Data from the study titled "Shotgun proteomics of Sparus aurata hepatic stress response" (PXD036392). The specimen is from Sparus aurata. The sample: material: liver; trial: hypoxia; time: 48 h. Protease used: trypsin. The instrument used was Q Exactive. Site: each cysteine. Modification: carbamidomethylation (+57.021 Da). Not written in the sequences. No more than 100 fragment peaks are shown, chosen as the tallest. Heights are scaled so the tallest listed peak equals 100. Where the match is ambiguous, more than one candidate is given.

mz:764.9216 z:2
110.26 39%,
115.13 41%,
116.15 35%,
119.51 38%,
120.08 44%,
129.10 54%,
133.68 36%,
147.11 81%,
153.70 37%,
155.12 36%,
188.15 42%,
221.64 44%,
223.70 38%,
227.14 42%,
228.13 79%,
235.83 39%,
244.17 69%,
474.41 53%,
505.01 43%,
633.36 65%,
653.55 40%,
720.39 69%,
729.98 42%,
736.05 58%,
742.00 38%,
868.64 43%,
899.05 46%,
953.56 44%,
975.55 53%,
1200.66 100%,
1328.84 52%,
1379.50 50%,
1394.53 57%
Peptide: NLTPQAALSPEFLK (prob. 0.90)
Mass error: -0.7 ppm; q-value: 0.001; Neutral mass: 1527.829 Da; Residues the ladder does not order: N1-L2, P4-Q5, A6-L8, P10-L13
Identified fragments: [(147.11, "y1+ +K"), (633.36, "y5+"), (720.39, "y6+ +S"), (975.55, "y9+ +AAL"), (1200.66, "y11+ +PQ"), (228.13, "b2+ +NL"), (129.10, "y1-H2O+"), (120.08, "F immonium")]